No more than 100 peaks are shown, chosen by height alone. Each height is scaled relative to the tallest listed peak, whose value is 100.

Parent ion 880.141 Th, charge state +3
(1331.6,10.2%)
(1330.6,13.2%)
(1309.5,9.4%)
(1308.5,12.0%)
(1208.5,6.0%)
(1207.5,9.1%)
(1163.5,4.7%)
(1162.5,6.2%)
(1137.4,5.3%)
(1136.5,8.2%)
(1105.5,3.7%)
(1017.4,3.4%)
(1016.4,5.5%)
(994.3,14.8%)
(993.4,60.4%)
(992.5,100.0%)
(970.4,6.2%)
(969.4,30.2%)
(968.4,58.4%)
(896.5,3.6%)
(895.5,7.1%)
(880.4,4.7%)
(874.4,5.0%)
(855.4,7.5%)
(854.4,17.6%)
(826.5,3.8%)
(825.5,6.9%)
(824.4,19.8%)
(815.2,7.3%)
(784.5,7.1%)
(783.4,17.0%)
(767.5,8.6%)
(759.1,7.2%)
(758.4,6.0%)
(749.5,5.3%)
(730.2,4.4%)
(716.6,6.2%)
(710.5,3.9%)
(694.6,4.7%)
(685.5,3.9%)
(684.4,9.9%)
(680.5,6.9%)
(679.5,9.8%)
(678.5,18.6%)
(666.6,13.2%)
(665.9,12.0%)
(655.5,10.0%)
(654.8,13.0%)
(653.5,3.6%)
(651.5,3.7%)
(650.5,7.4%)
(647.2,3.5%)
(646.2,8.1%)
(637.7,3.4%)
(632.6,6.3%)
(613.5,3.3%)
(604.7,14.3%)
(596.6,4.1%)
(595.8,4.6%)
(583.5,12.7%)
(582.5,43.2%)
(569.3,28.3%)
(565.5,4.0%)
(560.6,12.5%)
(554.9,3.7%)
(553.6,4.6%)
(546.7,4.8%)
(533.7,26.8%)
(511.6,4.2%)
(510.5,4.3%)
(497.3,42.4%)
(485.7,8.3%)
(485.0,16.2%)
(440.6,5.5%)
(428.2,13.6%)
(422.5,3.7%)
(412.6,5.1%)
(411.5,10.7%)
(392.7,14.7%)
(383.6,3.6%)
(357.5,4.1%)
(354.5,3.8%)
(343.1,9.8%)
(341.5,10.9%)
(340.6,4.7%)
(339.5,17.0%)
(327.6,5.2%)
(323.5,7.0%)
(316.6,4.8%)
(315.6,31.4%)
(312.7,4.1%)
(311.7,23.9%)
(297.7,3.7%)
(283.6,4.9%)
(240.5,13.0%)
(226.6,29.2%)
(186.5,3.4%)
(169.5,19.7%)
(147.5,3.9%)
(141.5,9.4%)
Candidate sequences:
* RAEQQAVANPAATPAGLPAGGGAPGLPAK: near certain
Explained intensity: 57%
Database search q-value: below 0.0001
Organism: Drosophila melanogaster
Precursor neutral mass: 2637.401 Da
Annotation: 992.5 y12 | 993.4 y12 M+1 | 968.4 b9 | 582.5 y6 | 497.3 y12(2+) | 969.4 b9 M+1 | 569.3 b11(2+) | 533.7 b10(2+) | 824.4 y10 | 854.4 b8 | 783.4 b7 | 604.7 b12(2+) | 428.2 y4 | 1330.6 y16 | 654.8 b13(2+) | 583.5 y6 M+1 | 1308.5 b13 | 665.9 y16(2+) | 1331.6 y16 M+1 | 684.4 b6 | 343.1 b6(2+) | 1309.5 b13 M+1 | 1207.5 b12 | 767.5 y9 or b16(2+) | 1136.5 b11 | 855.4 b8 M+1 | 784.5 b7 M+1 | 895.5 y11 | 825.5 y10 M+1 | 716.6 y17(2+) | 1208.5 b12 M+1 | 1137.4 b11 M+1 | 749.5 y9-18 | 710.5 y8 | 685.5 b6 M+1 | 1105.5 y13 | 896.5 y11 M+1 | 653.5 y7

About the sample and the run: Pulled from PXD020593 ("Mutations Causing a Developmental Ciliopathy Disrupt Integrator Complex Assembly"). The study covers Drosophila melanogaster and Homo sapiens. Conditions of this sample: strain: S2. Peptides were produced with trypsin as the protease. Mass spectrometer: Orbitrap Fusion. Fragment m/z values are accurate only to about 0.5.